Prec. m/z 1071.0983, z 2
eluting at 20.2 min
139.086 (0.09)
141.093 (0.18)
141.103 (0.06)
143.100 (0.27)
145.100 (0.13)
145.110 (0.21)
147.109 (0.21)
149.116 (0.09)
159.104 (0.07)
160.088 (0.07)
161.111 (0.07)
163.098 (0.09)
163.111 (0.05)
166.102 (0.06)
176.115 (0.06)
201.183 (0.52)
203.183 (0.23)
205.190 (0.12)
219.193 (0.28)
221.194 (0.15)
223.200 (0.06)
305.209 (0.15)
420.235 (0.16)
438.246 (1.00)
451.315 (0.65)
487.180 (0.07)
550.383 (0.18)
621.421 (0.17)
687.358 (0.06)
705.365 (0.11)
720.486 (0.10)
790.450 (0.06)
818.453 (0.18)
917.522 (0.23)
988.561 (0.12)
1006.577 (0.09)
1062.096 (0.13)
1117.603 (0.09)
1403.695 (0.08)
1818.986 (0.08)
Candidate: (+304.21)-DTTTIVAEGNDVAVK(+304.21)
Chance of being right: 90%
Formula: C78[13C]14H157N23[15N]2O32
Calculated monoisotopic mass: 2140.1837 Da
Intensity explained: 36%
Bond coverage: 6 of 14
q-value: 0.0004
Protein's organism: Microcystis aeruginosa
Observed mass: 2140.182 Da
Fragment assignments: 305.21 [tag ion] | 420.24 [b1+] | 451.32 [y1+] | 550.38 [y2+] | 621.42 [y3+] | 705.37 [b4-H2O+] | 720.49 [y4+] | 818.45 [b5-H2O+] | 917.52 [b6-H2O+] | 988.56 [b7-H2O+] | 1006.58 [b7+] | 1062.10 [parent-H2O++] | 1117.60 [b8-H2O+] | 1403.70 [b11-H2O+]

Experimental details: The sample was obtained from Microcystis aeruginosa. The sample: strain: FACHB-905; material: cells; medium: BG-11 with varied phosphorus; time: 7 days; mixed conditions: phosphorus 5.4 mg/L (2 replicates), 0.054 mg/L (3 replicates), 0 mg/L (3 replicates); fraction: SCX fraction 5. Digestion protease: trypsin. Mass spectrometer: Q Exactive HF. Fragmentation method: HCD.